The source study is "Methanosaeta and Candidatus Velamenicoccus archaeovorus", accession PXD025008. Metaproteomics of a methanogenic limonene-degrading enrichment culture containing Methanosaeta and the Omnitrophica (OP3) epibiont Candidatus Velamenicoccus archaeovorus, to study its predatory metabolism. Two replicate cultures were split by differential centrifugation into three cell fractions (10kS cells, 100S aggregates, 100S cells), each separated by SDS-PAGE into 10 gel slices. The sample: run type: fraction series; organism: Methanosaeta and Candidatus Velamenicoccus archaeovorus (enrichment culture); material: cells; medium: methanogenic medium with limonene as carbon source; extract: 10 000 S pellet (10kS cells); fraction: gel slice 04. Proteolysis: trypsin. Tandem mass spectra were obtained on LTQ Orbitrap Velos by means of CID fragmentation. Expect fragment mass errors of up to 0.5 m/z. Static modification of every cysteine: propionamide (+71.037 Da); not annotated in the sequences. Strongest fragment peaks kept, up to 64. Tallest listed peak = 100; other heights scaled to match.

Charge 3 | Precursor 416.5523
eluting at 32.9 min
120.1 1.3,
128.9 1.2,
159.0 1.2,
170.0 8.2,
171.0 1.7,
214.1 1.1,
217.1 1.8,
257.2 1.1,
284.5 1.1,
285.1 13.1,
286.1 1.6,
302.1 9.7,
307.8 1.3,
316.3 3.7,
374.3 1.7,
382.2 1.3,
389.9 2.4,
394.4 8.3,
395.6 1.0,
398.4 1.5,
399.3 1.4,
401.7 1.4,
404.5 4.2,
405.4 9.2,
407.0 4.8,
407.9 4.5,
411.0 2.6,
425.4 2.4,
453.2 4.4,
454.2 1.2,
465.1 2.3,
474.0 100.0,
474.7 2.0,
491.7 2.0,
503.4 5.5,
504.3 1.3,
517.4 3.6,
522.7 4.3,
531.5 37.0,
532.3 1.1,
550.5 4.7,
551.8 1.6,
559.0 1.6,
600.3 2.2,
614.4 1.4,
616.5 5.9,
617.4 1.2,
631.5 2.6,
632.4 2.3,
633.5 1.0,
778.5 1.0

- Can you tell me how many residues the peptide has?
  It contains 10 residues.

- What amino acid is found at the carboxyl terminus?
  K, that is, lysine.

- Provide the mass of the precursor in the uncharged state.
  Multiplying (m/z − 1.00728) by 3 gives a neutral mass of 1246.635 Da.

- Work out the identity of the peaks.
  503.4 y4 | 631.5 y5 +Q | 389.9 y6(2+) +F | 425.4 y7(2+) +A | 474.0 y8(2+) +P | 531.5 y9(2+) +D | 302.1 b2 +WD | 285.1 b2-NH3 | 504.3 y4+i

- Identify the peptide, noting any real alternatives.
  WDPAFQEVKK [confident, 99%]

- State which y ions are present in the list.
  y4, y5, y6, y7, y8 and y9.

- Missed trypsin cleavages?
  n = 1; after K9.

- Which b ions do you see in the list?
  b2.